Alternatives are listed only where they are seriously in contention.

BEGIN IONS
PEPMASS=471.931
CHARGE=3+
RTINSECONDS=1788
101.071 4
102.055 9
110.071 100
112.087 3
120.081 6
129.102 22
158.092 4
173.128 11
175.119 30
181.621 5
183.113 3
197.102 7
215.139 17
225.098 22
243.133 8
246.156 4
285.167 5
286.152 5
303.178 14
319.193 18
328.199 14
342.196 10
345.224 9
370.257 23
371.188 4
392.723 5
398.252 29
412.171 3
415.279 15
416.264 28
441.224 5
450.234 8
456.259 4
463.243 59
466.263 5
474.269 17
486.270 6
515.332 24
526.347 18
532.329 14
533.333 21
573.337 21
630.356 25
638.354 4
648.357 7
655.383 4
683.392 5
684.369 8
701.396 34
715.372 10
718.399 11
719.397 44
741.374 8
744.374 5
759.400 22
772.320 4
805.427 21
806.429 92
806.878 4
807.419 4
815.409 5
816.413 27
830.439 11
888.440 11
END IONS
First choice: RAGLKEEDVLQR
Confidence: 99%
Modified residues: none | Elemental formula: C59H104N20O20 | Theoretical neutral mass: 1412.7736 Da | Cleavages seen: 9 of 11 | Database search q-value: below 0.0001 | Precursor neutral mass: 1412.771 Da
Fragment matches: Imm-Q (101.071), Imm-E (102.055), Imm-R-NH3 (112.087), y1-NH3 (158.092), y1 (175.119), b3 (285.167), y2-NH3 (286.152), y2 (303.178), b6-H2O²⁺ (319.193), b6²⁺ (328.199), a4 (370.257), b7²⁺ (392.723), b4 (398.252), y3 (416.264), b8-H2O²⁺ (441.224), b8²⁺ (450.234), parent-NH3³⁺ (466.263), y4 (515.332), b5 (526.347), y5 (630.356), b6-NH3 (638.354), b6 (655.383), y6 (759.400), y7 (888.440)

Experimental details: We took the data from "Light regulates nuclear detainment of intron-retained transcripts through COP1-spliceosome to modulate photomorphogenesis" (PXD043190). The biological source of the sample is Arabidopsis thaliana. Experimental condition: genotype: DCS1 overexpression (YFP tag); treatment: immunoprecipitation bait DCS1 (YFP tag). The proteins had been digested by trypsin. Spectra were recorded on Orbitrap Fusion using HCD fragmentation.